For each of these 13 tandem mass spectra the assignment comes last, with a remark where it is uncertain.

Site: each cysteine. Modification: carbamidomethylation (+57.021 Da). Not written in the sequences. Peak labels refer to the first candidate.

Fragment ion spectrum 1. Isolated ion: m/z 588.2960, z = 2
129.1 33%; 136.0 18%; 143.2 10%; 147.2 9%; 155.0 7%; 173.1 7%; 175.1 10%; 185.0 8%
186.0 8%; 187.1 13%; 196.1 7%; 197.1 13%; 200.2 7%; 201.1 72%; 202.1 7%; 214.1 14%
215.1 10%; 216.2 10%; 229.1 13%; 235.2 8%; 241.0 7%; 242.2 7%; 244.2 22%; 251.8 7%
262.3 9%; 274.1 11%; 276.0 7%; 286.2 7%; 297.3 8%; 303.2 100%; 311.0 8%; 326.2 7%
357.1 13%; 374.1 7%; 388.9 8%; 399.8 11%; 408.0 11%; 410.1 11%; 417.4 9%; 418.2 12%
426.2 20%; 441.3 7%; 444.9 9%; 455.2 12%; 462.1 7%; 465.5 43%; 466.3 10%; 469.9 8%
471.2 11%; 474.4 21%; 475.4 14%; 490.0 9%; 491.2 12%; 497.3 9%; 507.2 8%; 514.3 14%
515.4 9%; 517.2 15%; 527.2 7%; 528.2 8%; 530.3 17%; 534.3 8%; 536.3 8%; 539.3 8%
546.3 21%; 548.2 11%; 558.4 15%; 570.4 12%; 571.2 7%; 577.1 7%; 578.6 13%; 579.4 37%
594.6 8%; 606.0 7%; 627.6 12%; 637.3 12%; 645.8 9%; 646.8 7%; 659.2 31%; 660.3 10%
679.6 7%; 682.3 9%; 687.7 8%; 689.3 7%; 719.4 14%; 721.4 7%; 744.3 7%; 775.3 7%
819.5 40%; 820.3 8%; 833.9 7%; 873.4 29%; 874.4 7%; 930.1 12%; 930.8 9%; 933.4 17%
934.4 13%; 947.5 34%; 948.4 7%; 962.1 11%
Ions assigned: 175.1 -> y1; 303.2 -> y2; 418.2 -> y3; 546.3 -> y4; 819.5 -> y6; 947.5 -> y7; 474.4 -> y7^2; 229.1 -> b2; 357.1 -> b3; 517.2 -> b4; 873.4 -> b7; 286.2 -> y2-NH3; 201.1 -> a2; 579.4 -> parent-H2O^2; 820.3 -> y6 iso1; 874.4 -> b7 iso1; 948.4 -> y7 iso1
Leading candidate: DIQCIKDQR
ID confidence: 99%
Close rivals: n/a

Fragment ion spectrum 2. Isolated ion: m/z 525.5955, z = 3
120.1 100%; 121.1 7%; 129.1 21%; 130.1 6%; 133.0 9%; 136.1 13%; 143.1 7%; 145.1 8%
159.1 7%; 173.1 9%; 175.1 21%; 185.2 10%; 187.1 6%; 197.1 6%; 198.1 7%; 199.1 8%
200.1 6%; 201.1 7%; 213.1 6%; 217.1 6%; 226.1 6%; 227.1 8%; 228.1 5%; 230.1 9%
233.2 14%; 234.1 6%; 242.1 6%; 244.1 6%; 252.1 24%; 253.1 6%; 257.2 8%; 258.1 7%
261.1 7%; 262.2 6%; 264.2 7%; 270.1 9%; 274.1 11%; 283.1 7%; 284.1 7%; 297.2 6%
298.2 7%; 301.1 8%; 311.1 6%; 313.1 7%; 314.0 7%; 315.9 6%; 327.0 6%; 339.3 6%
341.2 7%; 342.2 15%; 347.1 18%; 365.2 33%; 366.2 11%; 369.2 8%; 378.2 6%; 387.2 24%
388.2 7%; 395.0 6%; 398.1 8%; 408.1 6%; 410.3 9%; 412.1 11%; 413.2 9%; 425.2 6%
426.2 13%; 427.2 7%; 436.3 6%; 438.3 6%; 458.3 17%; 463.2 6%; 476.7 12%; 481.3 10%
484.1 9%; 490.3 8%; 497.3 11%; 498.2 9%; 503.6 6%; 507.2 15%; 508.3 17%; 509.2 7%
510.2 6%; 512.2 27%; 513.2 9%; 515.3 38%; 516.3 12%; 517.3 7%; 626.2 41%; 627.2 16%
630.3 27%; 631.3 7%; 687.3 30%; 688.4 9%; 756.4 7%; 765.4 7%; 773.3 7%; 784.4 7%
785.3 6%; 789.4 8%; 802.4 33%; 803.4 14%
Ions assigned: 175.1 -> y1; 274.1 -> y2; 387.2 -> y3; 458.3 -> y4; 515.3 -> y5; 630.3 -> y6; 687.3 -> y7; 802.4 -> y8; 252.1 -> b2; 365.2 -> b3; 512.2 -> b4; 626.2 -> b5; 773.3 -> b6; 497.3 -> y5-H2O; 347.1 -> b3-H2O; 120.1 -> immonium F; 366.2 -> b3 iso1; 388.2 -> y3 iso1; 513.2 -> b4 iso1; 516.3 -> y5 iso1; 627.2 -> b5 iso1; 631.3 -> y6 iso1; 688.4 -> y7 iso1; 803.4 -> y8 iso1
Leading candidate: HNLFNFN[Deamidated]GN[Deamidated]GALVR
ID confidence: 98%
Close rivals: n/a

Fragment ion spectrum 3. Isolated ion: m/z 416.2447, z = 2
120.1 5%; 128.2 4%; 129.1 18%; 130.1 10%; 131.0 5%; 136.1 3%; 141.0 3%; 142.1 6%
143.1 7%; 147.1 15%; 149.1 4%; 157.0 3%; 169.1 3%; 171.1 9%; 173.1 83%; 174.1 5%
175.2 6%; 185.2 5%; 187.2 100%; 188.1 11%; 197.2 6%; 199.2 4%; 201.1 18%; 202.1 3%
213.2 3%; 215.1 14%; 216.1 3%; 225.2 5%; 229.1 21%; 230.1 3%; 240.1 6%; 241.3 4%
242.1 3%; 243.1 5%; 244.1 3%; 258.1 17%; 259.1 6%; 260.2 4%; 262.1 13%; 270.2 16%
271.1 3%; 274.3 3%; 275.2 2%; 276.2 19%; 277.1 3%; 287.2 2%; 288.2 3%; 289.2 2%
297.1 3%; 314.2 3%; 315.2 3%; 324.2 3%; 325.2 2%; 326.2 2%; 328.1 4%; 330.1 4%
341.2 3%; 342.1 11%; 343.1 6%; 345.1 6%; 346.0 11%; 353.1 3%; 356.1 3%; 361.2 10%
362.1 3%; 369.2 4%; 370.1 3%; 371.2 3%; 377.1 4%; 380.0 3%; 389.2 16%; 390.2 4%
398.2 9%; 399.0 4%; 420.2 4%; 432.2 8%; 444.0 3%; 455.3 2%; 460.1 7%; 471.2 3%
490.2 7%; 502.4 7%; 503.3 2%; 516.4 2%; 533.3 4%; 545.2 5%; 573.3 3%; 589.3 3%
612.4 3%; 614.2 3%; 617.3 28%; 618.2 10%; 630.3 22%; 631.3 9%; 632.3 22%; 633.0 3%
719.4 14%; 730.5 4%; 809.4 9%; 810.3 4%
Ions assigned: 147.1 -> y1; 276.2 -> y2; 389.2 -> y3; 502.4 -> y4; 617.3 -> y5; 730.5 -> y6; 215.1 -> b2; 330.1 -> b3; 129.1 -> y1-H2O; 258.1 -> y2-H2O; 371.2 -> y3-H2O; 197.2 -> b2-H2O; 187.2 -> a2; 390.2 -> y3 iso1; 503.3 -> y4 iso1; 618.2 -> y5 iso1
Leading candidate: TIN[Deamidated]IIEK
ID confidence: 99%
Close rivals: n/a

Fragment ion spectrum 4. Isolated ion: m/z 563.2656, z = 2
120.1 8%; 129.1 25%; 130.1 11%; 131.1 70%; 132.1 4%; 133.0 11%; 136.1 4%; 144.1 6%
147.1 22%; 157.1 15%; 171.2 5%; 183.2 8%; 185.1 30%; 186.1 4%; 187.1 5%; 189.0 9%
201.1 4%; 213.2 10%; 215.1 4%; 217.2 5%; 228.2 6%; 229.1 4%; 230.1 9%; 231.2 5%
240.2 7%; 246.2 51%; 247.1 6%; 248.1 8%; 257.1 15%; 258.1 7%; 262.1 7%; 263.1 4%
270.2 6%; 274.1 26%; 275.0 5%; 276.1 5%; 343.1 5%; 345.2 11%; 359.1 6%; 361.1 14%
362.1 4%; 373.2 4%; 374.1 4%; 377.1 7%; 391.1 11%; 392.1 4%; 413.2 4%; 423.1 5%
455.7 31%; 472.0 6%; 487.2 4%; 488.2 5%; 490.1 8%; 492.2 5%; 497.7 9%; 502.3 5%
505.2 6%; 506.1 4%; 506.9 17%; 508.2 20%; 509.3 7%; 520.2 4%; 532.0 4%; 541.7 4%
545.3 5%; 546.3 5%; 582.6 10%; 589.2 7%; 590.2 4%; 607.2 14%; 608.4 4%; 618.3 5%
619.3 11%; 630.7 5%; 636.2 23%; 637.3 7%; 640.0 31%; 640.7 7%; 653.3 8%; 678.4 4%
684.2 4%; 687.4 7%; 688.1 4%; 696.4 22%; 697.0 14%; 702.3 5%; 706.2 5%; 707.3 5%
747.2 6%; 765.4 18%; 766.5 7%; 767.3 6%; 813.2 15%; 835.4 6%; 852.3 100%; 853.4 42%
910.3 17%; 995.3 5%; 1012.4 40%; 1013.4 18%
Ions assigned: 147.1 -> y1; 246.2 -> y2; 508.2 -> y4; 636.2 -> y5; 765.4 -> y6; 852.3 -> y7; 1012.4 -> y8; 506.9 -> y8^2; 274.1 -> b2; 129.1 -> y1-H2O; 228.2 -> y2-H2O; 619.3 -> y5-NH3; 835.4 -> y7-NH3; 497.7 -> y8-H2O^2; 257.1 -> b2-NH3; 361.1 -> b3 or y3; 120.1 -> immonium F; 509.3 -> y4 iso1; 637.3 -> y5 iso1; 766.5 -> y6 iso1; 853.4 -> y7 iso1; 1013.4 -> y8 iso1
Leading candidate: LCSEQFDVK
ID confidence: 99%
Close rivals: n/a

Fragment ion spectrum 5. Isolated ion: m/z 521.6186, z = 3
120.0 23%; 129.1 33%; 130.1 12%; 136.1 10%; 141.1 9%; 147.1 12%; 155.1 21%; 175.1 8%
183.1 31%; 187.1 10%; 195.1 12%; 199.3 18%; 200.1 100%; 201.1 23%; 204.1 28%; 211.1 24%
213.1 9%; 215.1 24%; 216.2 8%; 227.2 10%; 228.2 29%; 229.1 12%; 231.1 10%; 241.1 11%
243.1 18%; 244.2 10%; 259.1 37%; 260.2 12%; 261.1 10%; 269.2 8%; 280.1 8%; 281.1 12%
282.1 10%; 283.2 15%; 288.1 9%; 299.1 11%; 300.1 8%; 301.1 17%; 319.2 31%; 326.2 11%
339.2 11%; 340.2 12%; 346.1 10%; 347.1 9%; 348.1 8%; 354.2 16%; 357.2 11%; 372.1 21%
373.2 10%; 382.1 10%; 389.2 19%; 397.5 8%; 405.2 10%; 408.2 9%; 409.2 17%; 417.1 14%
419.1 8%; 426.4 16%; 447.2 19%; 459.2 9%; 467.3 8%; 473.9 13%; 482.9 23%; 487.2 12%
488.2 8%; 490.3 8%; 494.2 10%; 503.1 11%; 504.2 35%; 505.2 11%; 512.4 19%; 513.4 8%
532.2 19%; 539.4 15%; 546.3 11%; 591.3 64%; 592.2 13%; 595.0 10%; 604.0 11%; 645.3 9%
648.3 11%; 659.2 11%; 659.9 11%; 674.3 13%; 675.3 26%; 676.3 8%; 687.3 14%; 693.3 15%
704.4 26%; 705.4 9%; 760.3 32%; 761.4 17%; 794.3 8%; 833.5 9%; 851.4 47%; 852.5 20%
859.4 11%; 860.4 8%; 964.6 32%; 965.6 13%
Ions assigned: 147.1 -> y1; 204.1 -> y2; 319.2 -> y3; 447.2 -> y4; 546.3 -> y5; 693.3 -> y6; 851.4 -> y8; 426.4 -> y8^2; 964.6 -> y9; 482.9 -> y9^2; 539.4 -> y10^2; 604.0 -> y11^2; 228.2 -> b2; 357.2 -> b3; 129.1 -> y1-H2O; 187.1 -> y2-NH3; 211.1 -> b2-NH3; 339.2 -> b3-H2O; 340.2 -> b3-NH3; 200.1 -> a2; 120.0 -> immonium F; 852.5 -> y8 iso1; 965.6 -> y9 iso1
Leading candidate: NLEEILGTFVKN[Deamidated]GK
ID confidence: 99%
Close rivals: n/a

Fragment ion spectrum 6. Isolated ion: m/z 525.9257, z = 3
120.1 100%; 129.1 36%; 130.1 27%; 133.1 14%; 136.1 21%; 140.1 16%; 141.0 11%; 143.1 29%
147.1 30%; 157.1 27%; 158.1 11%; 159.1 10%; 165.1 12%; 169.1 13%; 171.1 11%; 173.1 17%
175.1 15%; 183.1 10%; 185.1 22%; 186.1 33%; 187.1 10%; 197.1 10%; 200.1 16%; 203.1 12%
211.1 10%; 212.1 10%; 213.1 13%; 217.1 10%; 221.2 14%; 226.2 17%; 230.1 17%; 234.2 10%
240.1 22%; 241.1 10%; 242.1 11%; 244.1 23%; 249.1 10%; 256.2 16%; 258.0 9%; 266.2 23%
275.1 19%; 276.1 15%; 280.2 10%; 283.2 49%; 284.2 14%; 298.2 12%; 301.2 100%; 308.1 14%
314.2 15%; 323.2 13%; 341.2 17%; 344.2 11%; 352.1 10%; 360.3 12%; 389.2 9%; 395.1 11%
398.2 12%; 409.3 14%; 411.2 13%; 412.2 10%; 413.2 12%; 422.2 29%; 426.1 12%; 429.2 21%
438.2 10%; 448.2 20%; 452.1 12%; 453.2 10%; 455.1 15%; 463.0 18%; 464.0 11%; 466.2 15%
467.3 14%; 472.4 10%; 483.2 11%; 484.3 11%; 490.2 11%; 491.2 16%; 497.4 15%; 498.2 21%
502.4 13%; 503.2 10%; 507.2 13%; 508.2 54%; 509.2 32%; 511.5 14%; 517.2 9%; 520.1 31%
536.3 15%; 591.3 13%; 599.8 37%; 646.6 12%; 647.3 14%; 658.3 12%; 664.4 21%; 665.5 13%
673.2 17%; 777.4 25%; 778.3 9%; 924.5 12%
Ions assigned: 147.1 -> y1; 422.2 -> y3; 536.3 -> y4; 664.4 -> y5; 777.4 -> y6; 389.2 -> y6^2; 924.5 -> y7; 463.0 -> y7^2; 599.8 -> y9^2; 129.1 -> y1-H2O; 647.3 -> y5-NH3; 120.1 -> immonium F; 778.3 -> y6 iso1
Leading candidate: ETFCNFLQNFKK
ID confidence: 99%
Close rivals: n/a

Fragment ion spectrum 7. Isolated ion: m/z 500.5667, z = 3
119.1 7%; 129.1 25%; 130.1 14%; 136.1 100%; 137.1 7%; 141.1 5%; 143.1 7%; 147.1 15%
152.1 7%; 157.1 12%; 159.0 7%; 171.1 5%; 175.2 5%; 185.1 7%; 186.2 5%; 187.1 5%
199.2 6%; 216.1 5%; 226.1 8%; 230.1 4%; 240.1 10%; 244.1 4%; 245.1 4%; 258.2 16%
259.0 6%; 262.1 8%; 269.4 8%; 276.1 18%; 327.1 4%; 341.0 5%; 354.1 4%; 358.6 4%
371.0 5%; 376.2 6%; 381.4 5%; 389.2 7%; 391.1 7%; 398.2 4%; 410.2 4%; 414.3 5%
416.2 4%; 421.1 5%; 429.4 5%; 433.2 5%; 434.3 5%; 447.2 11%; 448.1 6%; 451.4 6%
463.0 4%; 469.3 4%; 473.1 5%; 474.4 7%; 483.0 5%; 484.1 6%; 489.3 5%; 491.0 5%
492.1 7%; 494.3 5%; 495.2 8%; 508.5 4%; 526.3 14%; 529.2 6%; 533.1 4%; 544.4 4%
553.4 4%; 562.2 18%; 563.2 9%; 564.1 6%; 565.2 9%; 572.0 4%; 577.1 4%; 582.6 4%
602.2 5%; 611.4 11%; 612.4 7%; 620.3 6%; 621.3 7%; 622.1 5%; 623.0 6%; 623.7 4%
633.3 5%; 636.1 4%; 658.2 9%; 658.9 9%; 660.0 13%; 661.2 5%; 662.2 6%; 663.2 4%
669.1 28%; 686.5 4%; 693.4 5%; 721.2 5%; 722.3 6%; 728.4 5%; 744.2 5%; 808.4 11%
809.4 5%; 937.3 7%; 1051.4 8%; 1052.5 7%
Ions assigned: 147.1 -> y1; 276.1 -> y2; 391.1 -> y3; 492.1 -> y4; 620.3 -> y5; 808.4 -> y7; 1051.4 -> y9; 526.3 -> y9^2; 611.4 -> y11^2; 669.1 -> y12^2; 129.1 -> y1-H2O; 258.2 -> y2-H2O; 262.1 -> b2-NH3; 136.1 -> immonium Y; 809.4 -> y7 iso1; 1052.5 -> y9 iso1
Leading candidate: YN[Deamidated]GINESTKTDEK
ID confidence: 98%
Close rivals: n/a

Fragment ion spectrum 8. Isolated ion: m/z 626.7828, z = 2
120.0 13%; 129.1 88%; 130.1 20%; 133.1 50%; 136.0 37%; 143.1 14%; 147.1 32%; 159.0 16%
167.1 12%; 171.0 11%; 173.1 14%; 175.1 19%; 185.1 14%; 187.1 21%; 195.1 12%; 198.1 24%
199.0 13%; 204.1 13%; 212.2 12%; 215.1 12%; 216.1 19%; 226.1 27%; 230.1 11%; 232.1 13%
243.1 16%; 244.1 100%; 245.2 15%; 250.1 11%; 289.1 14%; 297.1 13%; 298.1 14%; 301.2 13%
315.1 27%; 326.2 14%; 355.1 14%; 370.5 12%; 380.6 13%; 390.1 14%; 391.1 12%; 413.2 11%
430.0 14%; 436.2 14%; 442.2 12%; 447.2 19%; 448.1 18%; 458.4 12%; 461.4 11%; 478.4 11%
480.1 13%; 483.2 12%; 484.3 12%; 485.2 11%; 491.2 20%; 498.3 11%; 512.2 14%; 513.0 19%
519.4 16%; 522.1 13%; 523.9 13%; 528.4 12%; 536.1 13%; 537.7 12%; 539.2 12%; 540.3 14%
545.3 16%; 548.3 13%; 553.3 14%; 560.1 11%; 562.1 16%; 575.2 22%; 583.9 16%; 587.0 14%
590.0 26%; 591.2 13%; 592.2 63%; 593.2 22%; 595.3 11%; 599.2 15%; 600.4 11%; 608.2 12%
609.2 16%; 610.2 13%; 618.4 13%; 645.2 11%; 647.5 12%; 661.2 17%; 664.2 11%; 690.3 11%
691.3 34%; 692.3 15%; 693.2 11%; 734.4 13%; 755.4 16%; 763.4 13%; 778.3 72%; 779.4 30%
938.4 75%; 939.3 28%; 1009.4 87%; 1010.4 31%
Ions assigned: 175.1 -> y1; 289.1 -> y2; 390.1 -> y3; 491.2 -> y4; 592.2 -> y5; 691.3 -> y6; 778.3 -> y7; 938.4 -> y8; 1009.4 -> y9; 244.1 -> b2; 315.1 -> b3; 562.1 -> b5; 661.2 -> b6; 575.2 -> y5-NH3; 298.1 -> b3-NH3; 297.1 -> b3-H2O or y5^2; 593.2 -> y5 iso1; 692.3 -> y6 iso1; 779.4 -> y7 iso1; 939.3 -> y8 iso1; 1010.4 -> y9 iso1
Leading candidate: N[Deamidated]QACSVTTTNR
ID confidence: 60%
Close rivals: NQ[Deamidated]ACSVTTTNR, 35%
The doubt is over which residue is modified.

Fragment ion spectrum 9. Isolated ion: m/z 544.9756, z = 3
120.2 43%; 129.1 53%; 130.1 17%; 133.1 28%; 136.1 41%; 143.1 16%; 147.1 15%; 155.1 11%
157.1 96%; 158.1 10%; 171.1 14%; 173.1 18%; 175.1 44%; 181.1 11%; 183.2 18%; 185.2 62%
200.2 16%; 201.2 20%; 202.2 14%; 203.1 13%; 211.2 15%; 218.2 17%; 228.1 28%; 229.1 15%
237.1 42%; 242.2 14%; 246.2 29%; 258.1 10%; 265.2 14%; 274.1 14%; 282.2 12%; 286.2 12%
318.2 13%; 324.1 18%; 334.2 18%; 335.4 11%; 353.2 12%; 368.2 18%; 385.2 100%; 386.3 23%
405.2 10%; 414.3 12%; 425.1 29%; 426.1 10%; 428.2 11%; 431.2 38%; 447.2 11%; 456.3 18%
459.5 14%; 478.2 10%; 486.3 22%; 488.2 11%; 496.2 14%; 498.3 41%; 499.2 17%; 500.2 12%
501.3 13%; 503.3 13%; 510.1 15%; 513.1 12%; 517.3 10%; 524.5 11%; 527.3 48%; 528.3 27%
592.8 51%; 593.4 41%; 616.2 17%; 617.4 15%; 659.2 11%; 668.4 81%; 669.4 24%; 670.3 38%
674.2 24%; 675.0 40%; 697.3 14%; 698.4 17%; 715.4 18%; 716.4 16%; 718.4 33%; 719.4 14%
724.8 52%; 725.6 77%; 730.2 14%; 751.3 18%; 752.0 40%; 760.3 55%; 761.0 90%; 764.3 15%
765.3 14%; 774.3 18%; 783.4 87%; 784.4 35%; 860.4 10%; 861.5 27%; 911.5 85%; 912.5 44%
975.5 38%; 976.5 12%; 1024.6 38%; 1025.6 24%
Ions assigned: 175.1 -> y1; 385.2 -> y3; 498.3 -> y4; 668.4 -> y6; 783.4 -> y7; 911.5 -> y8; 456.3 -> y8^2; 1024.6 -> y9; 513.1 -> y9^2; 592.8 -> y10^2; 674.2 -> y11^2; 724.8 -> y12^2; 760.3 -> y13^2; 185.2 -> b2; 286.2 -> b3; 368.2 -> y3-NH3; 431.2 -> b4-H2O; 258.1 -> a3; 157.1 -> a2 or y1-H2O; 136.1 -> immonium Y; 386.3 -> y3 iso1; 499.2 -> y4 iso1; 669.4 -> y6 iso1; 784.4 -> y7 iso1; 912.5 -> y8 iso1; 1025.6 -> y9 iso1
Leading candidate: IATYCIKDGLLPLR
ID confidence: 99%
Close rivals: n/a

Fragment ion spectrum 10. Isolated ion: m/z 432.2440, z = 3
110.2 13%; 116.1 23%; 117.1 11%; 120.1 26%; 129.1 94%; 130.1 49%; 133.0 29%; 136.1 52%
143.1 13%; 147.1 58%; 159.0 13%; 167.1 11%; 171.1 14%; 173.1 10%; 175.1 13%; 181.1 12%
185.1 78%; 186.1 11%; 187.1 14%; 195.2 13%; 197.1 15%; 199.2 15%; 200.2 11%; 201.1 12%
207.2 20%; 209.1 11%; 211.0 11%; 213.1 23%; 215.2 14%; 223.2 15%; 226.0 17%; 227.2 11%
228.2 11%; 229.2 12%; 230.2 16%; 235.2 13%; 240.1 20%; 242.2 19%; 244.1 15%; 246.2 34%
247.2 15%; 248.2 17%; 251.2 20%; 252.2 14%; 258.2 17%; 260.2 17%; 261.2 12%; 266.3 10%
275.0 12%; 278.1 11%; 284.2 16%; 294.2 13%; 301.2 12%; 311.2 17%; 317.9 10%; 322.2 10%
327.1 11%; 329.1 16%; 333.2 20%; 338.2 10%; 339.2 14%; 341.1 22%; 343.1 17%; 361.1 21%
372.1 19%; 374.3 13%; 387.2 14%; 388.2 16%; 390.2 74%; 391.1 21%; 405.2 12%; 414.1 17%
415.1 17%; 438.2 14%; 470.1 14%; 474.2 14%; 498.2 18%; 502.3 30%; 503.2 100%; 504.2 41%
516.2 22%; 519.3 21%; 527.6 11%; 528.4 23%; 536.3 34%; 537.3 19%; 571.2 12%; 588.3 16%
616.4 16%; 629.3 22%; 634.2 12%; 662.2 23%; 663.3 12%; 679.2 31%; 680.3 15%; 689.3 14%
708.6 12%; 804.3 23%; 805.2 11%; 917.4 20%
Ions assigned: 147.1 -> y1; 246.2 -> y2; 333.2 -> y3; 390.2 -> y4; 503.2 -> y5; 616.4 -> y6; 242.2 -> b2; 405.2 -> b3; 519.3 -> b4; 260.2 -> b4^2; 679.2 -> b5; 129.1 -> y1-H2O; 387.2 -> b3-H2O; 502.3 -> b4-NH3; 136.1 -> immonium Y; 391.1 -> y4 iso1; 504.2 -> y5 iso1; 680.3 -> b5 iso1
Leading candidate: KLYNCLLGSVK
ID confidence: 99%
Close rivals: n/a

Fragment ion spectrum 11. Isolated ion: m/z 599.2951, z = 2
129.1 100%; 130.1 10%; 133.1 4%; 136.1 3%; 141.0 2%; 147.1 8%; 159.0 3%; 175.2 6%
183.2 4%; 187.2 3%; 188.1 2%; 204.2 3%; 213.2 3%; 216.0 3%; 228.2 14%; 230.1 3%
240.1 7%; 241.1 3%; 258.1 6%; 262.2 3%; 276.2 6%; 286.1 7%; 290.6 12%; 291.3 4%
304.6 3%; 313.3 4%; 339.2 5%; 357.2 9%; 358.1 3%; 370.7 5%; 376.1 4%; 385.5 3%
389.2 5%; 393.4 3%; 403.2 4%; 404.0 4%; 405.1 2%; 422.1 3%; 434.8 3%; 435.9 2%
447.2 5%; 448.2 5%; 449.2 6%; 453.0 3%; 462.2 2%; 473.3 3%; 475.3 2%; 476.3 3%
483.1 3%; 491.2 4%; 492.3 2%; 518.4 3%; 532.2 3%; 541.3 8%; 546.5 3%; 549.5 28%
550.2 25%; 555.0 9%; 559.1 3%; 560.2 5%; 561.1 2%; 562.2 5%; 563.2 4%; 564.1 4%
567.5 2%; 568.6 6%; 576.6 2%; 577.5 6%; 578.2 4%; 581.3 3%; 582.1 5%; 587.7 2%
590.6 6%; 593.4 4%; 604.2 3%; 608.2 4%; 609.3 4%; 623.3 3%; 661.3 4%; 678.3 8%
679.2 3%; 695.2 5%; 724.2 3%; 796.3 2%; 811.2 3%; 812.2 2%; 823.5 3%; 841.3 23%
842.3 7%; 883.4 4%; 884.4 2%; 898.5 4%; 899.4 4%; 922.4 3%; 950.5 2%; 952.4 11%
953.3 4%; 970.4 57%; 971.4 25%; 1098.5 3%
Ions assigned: 147.1 -> y1; 276.2 -> y2; 389.2 -> y3; 678.3 -> y5; 841.3 -> y6; 970.4 -> y7; 1098.5 -> y8; 550.2 -> y8^2; 228.2 -> b2; 357.2 -> b3; 922.4 -> b7; 129.1 -> y1-H2O; 258.1 -> y2-H2O; 532.2 -> y4-NH3; 952.4 -> y7-H2O; 339.2 -> b3-H2O; 136.1 -> immonium Y; 358.1 -> b3 iso1; 679.2 -> y5 iso1; 842.3 -> y6 iso1; 971.4 -> y7 iso1
Leading candidate: VKEYECIEK
ID confidence: 99%
Close rivals: n/a

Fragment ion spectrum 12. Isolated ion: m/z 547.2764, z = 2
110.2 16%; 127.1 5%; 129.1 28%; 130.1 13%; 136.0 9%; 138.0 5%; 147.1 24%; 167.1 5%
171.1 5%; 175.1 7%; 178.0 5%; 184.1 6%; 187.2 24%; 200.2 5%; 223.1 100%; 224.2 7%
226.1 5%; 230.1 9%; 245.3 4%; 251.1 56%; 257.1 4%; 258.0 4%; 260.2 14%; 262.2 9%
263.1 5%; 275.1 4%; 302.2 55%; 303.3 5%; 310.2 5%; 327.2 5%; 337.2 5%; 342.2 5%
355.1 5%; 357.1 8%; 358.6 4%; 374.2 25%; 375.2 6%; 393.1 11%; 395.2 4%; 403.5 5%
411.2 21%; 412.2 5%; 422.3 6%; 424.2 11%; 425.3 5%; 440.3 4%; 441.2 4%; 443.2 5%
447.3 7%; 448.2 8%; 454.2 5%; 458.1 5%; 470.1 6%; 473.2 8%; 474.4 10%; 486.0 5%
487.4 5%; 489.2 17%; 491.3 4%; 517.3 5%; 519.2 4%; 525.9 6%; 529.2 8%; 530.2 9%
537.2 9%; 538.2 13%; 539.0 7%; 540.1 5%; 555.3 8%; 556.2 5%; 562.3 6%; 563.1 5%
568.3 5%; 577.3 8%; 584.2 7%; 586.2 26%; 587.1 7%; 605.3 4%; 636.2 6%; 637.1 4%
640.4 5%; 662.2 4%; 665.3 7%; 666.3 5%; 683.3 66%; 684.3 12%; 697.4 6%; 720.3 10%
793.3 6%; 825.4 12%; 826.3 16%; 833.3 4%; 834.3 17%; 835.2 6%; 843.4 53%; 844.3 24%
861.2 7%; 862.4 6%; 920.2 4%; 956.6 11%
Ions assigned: 147.1 -> y1; 260.2 -> y2; 374.2 -> y3; 489.2 -> y4; 586.2 -> y5; 683.3 -> y6; 843.4 -> y7; 956.6 -> y8; 251.1 -> b2; 411.2 -> b3; 605.3 -> b5; 720.3 -> b6; 834.3 -> b7; 474.4 -> b8^2; 129.1 -> y1-H2O; 357.1 -> y3-NH3; 825.4 -> y7-H2O; 826.3 -> y7-NH3; 393.1 -> b3-H2O; 223.1 -> a2; 538.2 -> parent-H2O^2; 375.2 -> y3 iso1; 412.2 -> b3 iso1; 587.1 -> y5 iso1; 684.3 -> y6 iso1; 835.2 -> b7 iso1; 844.3 -> y7 iso1
Leading candidate: HICPPN[Deamidated]NLK
ID confidence: 98%
Close rivals: n/a

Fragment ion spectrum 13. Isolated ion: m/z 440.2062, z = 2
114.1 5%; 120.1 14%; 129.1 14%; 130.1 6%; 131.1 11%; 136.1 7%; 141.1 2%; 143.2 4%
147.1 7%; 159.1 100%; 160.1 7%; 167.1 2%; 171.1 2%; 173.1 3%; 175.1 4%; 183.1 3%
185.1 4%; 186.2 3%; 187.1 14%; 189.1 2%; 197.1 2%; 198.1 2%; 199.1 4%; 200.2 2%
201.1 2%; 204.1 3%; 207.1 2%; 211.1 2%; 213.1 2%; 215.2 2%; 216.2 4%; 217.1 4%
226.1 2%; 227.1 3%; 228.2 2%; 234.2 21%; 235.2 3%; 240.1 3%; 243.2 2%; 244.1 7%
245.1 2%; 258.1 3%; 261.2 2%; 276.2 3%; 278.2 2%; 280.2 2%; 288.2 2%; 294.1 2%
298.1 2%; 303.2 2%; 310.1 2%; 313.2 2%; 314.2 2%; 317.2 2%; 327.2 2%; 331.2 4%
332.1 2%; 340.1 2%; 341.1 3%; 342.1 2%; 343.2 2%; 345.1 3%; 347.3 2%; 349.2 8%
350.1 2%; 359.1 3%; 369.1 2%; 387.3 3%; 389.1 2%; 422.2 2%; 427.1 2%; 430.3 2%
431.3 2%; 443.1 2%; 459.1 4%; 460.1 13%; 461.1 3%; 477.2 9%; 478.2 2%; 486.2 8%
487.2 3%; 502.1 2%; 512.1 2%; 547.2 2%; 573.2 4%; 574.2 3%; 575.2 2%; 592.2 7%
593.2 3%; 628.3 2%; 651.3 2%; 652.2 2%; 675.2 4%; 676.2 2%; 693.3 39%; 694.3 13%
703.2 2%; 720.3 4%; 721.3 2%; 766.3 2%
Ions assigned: 147.1 -> y1; 234.2 -> y2; 349.2 -> y3; 477.2 -> y4; 592.2 -> y5; 693.3 -> y6; 187.1 -> b2; 129.1 -> y1-H2O; 460.1 -> y4-NH3; 159.1 -> a2; 350.1 -> y3 iso1; 461.1 -> y4-NH3 iso1; 478.2 -> y4 iso1; 593.2 -> y5 iso1; 694.3 -> y6 iso1
Leading candidate: GETN[Deamidated]KN[Deamidated]SK
ID confidence: 99%
Close rivals: n/a

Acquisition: Sample origin: Plasmodium berghei anka. Fragments were measured at unit resolution, so match them within 0.5 m/z.